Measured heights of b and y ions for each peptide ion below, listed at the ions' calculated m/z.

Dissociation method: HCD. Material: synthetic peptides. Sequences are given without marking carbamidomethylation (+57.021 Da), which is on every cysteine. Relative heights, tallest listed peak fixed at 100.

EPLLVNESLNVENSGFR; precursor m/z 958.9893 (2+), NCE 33
175.119/10 <y1>
227.103/6 <b2>
340.187/16 <b3>
379.209/5 <y3>
453.271/16 <b4>
466.241/9 <y4>
552.339/5 <b5>
580.284/18 <y5>
666.382/2 <b6>
709.326/20 <y6>
795.425/1 <b7>
808.395/12 <y7>
882.457/1 <b8>
922.438/29 <y8>
1035.522/19 <y9>
1109.584/1 <b10>
1122.554/52 <y10>
1251.596/27 <y11>
1365.639/100 <y12>
1464.708/58 <y13>
1577.792/17 <y14>
1690.876/5 <y15>

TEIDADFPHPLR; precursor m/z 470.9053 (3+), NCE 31
175.119/40 <y1>
231.098/84 <b2>
261.661/17 <y4(2+)>
288.203/9 <y2>
310.187/42 <y5(2+)>
383.722/17 <y6(2+)>
385.256/63 <y3>
476.754/15 <y8(2+)>
522.315/14 <y4>
530.246/1 <b5>
534.267/31 <y9(2+)>
562.256/7 <b10(2+)>
590.809/11 <y10(2+)>
618.798/1 <b11(2+)>
619.367/100 <y5>
645.273/1 <b6>
766.436/27 <y6>
792.341/1 <b7>
881.463/13 <y7>
952.500/10 <y8>
1067.527/16 <y9>

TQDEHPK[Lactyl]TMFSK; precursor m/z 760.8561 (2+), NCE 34
147.113/23 <y1>
230.114/27 <b2>
234.145/45 <y2>
345.140/16 <b3>
381.213/29 <y3>
474.183/11 <b4>
505.233/10 <b8(2+)>
512.254/12 <y4>
588.790/6 <y9(2+)>
611.242/37 <b5>
613.301/13 <y5>
646.303/6 <y10(2+)>
813.417/8 <y6>
908.411/5 <b7>
910.470/100 <y7>
1009.458/10 <b8>
1047.529/15 <y8>
1140.499/16 <b9>
1176.572/9 <y9>
1287.567/16 <b10>
1291.599/12 <y10>
1374.599/7 <b11>

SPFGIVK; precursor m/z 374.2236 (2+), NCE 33
147.113/50 <y1>
185.092/56 <b2>
246.181/4 <y2>
282.181/1 <y5(2+)>
330.708/57 <y6(2+)>
332.160/1 <b3>
359.265/1 <y3>
563.355/100 <y5>
660.408/14 <y6>

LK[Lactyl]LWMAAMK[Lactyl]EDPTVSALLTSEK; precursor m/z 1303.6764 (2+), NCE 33
147.113/13 <y1>
314.207/100 <b2>
363.187/18 <y3>
427.292/59 <b3>
464.235/27 <y4>
577.319/30 <y5>
613.371/14 <b4>
690.403/21 <y6>
744.411/10 <b5>
761.440/10 <y7>
815.448/7 <b6>
848.472/47 <y8>
947.541/20 <y9>
1017.526/8 <b8>
1145.641/71 <y11>
1260.668/24 <y12>
1389.711/22 <y13>
1589.827/15 <y14>
1720.867/35 <y15>
1791.904/7 <y16>
1862.942/8 <y17>
1993.982/4 <y18>